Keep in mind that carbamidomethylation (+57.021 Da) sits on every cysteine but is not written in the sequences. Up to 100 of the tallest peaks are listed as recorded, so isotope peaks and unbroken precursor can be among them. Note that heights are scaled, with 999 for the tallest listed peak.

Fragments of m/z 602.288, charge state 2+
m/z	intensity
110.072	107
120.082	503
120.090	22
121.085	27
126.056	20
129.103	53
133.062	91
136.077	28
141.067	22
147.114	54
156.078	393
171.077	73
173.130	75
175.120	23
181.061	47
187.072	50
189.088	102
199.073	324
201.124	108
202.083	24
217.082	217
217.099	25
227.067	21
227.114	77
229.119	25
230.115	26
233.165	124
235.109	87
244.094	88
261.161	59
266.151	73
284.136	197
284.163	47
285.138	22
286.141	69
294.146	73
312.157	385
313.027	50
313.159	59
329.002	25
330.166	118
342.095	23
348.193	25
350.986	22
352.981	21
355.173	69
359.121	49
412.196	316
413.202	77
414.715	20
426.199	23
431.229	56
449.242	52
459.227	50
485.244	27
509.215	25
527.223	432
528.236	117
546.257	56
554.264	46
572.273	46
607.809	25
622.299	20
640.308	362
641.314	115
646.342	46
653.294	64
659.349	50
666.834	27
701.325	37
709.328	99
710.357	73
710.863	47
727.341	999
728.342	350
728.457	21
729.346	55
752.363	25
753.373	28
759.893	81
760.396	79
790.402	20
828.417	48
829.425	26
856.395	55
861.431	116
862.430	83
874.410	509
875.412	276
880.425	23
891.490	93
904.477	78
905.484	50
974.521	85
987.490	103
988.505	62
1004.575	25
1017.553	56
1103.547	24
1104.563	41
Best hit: ESLFSLDGAGAH
Match probability: 0.99
Modified residues: none
Share of listed intensity explained: 73%
Source protein: Thioredoxin domain-containing protein 15 (TXNDC15, Q96J42)
Position in protein: 128-139
Fragment assignments:
y8	727.341
y9	874.410
Imm-F	120.082
y6	527.223
y1	156.078
b3-H2O	312.157
y7	640.308
y8 isotope	728.342
b2-H2O	199.073
y5	412.196
y9 isotope	875.412
b2	217.082
y3	284.136
LF-CO internal	233.165
b3	330.166
y7 isotope	641.314
SL internal	201.124
Imm-H	110.072
y10	987.490
a2	189.088
y8-H2O	709.328
DGA internal	244.094
FS internal	235.109
y5 isotope	413.202
y2	227.114
SL-CO internal	173.130
LDG internal	286.141
y4	355.173
b3-H2O isotope	313.159
LF internal	261.161
b5-H2O	546.257
y9-H2O	856.395
y8 2nd isotope	729.346
b6-H2O	659.349
b4-H2O	459.227
Imm-F isotope	121.085
y10-H2O++	485.244
y6-H2O	509.215
LD internal	229.119
SLF internal	348.193
FS-H2O internal	217.099
y3 isotope	285.138
y7-H2O	622.299

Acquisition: Sample organism: Homo sapiens. Tandem mass spectra were obtained by HCD.